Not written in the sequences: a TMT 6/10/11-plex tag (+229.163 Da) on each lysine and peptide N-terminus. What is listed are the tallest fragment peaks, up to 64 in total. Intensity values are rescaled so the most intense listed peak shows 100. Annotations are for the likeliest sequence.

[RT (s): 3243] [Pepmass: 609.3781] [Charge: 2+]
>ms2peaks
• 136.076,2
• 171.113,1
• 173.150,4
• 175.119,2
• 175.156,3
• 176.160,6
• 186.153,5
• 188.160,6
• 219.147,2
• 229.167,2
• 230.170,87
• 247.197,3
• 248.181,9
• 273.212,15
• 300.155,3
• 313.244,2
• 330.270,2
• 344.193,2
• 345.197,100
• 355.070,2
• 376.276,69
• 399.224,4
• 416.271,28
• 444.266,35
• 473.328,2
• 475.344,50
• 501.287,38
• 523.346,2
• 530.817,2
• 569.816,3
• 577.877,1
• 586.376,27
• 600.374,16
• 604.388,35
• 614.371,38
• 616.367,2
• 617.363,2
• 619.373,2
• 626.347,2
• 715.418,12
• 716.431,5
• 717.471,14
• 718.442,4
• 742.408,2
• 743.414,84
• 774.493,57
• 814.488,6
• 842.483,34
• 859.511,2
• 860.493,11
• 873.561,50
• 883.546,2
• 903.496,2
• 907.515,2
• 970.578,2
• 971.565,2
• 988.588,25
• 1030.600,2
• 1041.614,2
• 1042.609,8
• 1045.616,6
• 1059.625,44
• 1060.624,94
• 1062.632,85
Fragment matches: y1 = 376.276 | y2 = 475.344 | y3 = 604.388 | y4 = 717.471 | y5 = 774.493 | y6 = 873.561 | b1 = 345.197 | b2 = 444.266 | b3 = 501.287 | b4 = 614.371 | b5 = 743.414 | b6 = 842.483 | y3-H2O = 586.376 | a2 = 416.271 | a5 = 715.418 | a6 = 814.488 | precursor-H2O++ = 600.374 | GL internal = 171.113 | GLE internal = 300.155 | VGLE internal = 399.224 | cleaved tag = 230.170
Best match: DVGLEVK (prob. 99%)
Mods: only the fixed ones
Chemical formula: C49[13C]8H98N10[15N]2O16
Monoisotopic mass: 1216.7433 Da
Error: -1.3 ppm
Matched intensity: 67%
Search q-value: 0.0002
Neutral mass: 1216.742 Da
Residues the ladder does not order: none

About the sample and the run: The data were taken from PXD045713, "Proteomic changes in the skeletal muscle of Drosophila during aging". Taxon: Drosophila melanogaster. The sample: run type: fraction series; strain: w1118; material: thorax (skeletal muscle), male; mixed conditions: age 1 week and 8 weeks; fraction: 12. Protein digestion was performed with trypsin. The instrument was Orbitrap Fusion, and the fragmentation method was HCD.